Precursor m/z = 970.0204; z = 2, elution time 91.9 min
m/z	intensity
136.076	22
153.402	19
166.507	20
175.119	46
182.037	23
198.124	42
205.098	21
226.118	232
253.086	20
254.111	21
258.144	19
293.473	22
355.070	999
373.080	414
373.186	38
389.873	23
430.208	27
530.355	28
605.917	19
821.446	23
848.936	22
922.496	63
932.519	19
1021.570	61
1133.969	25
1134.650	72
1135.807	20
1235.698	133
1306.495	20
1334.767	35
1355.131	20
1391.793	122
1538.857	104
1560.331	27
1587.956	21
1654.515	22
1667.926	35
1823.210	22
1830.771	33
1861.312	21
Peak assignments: y1 +R 175.119; y6 821.446; y7 +T 922.496; y8 +V 1021.570; y9 +L 1134.650; y10 +T 1235.698; y11 +V 1334.767; y12 +G 1391.793; y13 +F 1538.857; b3-H2O 254.111; int(GVT) 258.144; int(PQF) 373.186; int(PQFG) 430.208; immonium Y 136.076
Peptide: SSPQFGVTLVTYELLQR selected as M+1
P(correct): 90%
Modified residues: none
Molecular formula: C88H140N22O27
Bond coverage: 9 of 16
Protein: Electrogenic aspartate/glutamate antiporter SLC25A12, mitochondrial (SLC25A12, O75746)
Neutral mass: 1938.026 Da (M+1 peak)
Residues whose order the peaks leave open: S1-Q4, Y12-Q16

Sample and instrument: Sampled organism(s): Homo sapiens. The sample: clinical group: histologically normal; time: fetal; material: heart; extract: SDS-PAGE gel protein fractionation; method: gel fractionation, LTQ Orbitrap Velos; fraction: 12. For digestion, trypsin was used. Fragmentation method: HCD.